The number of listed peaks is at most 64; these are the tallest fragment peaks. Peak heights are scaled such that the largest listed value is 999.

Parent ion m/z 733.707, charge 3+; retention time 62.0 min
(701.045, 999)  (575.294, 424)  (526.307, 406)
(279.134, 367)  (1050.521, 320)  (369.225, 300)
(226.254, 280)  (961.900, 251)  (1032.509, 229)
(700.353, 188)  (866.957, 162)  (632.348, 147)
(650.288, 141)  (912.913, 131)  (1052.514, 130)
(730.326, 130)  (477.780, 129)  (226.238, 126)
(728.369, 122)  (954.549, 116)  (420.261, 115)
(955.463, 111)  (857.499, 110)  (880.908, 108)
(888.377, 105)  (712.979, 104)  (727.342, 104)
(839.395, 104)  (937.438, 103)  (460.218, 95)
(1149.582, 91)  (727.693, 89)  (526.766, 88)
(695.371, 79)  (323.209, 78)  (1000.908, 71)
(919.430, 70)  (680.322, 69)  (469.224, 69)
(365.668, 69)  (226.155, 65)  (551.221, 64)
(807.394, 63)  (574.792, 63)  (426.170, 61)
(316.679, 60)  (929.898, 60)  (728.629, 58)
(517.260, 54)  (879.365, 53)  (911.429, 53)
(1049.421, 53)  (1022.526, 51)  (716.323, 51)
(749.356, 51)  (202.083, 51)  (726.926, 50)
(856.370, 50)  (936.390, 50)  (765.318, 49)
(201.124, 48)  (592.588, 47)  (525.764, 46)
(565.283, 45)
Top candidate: PSDNHVVTSLPPPKPPS[+79.9663]PPR
Certainty: fairly high
Lower-ranked matches: none close
PTMs: phosphorylation on S17 | Formula: C95H152N27O31P | Cleavages seen: 8 of 19 | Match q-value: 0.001 | Measured neutral mass: 2198.099 Da | Residues the ladder does not order: P1-H5, T8-S9, P12-K14, P15-S17, P18-R20
Ions assigned:
- internal-VT, 201.124
- internal-PK, 226.155
- y_6-H3PO4++, 316.679
- internal-PPK, 323.209
- y_6++, 365.668
- y_3, 369.225
- internal-PPPK, 420.261
- b_9-H2O++, 460.218
- b_9++, 469.224
- y_9-H3PO4++, 477.780
- b_10++, 525.764
- y_10-H3PO4++, 526.307
- y_9++, 526.766
- b_5, 551.221
- b_11-H2O++, 565.283
- y_10++, 575.294
- y_6-H3PO4, 632.348
- b_6, 650.288
- precursor-H3PO4+++, 701.045
- precursor-H2O+++, 727.693
- y_6, 730.326
- b_7, 749.356
- y_8-H3PO4, 857.499
- b_17-H3PO4++, 866.957
- b_9-H2O, 919.430
- b_9, 937.438
- y_9-H3PO4, 954.549
- a_10, 1022.526
- b_10-H2O, 1032.509
- b_10, 1050.521
- y_10, 1149.582

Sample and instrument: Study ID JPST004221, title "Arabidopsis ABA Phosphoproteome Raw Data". Taxonomy: Arabidopsis thaliana. Conditions of this sample: strain: Col-0; genotype: wild type; material: shoot; treatment: abscisic acid (ABA); dose: 50 µM; time: 90 min; extract: phosphopeptide enrichment (HAMMOC). Protein digestion was performed with trypsin. Note that the data were acquired on Q Exactive with HCD fragmentation.